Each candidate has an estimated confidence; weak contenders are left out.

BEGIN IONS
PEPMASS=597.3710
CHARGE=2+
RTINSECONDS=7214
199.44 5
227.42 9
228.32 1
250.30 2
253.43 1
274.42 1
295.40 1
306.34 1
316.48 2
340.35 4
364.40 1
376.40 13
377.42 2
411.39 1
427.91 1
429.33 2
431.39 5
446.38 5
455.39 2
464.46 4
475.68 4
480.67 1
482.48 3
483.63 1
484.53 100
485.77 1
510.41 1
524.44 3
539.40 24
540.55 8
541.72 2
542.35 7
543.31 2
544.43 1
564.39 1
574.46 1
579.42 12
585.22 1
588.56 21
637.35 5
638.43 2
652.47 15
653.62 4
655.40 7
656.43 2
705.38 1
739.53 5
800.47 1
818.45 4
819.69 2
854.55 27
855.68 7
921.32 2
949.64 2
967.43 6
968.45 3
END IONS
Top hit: ILIDSIYK[TMT6plex]
Confidence: 0.99
PTMs: a TMT 6/10/11-plex tag on K8
Chemical formula: C54[13C]4H97N10[15N]O15
Precursor mass error: +0.4 ppm
Explained intensity: 77%
Bond coverage: 6 of 7
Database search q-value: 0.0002
Protein: 1-phosphatidylinositol 4,5-bisphosphate phosphodiesterase eta-1 (Plch1, Q4KWH5)
Residues: 64-71
Neutral mass: 1192.727 Da
Order not shown by the fragments: none
Interpreted peaks: b2 = 227.42, b3 = 340.35, y1 = 376.40, y1 M+1 = 377.42, b4 = 455.39, y6 2+ = 484.53, b5-H2O = 524.44, y2 = 539.40, y2 M+1 = 540.55, b5 = 542.35, b5 M+1 = 543.31, parent-H2O 2+ = 588.56, b6-H2O = 637.35, b6-H2O M+1 = 638.43, y3 = 652.47, y3 M+1 = 653.62, b6 = 655.40, b6 M+1 = 656.43, y4 = 739.53, b7 = 818.45, y5 = 854.55, y5 M+1 = 855.68

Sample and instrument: Species of origin: Mus musculus. Enzyme: trypsin. Spectra were recorded on Orbitrap Fusion using CID fragmentation. Fragment tolerance: 0.5 m/z.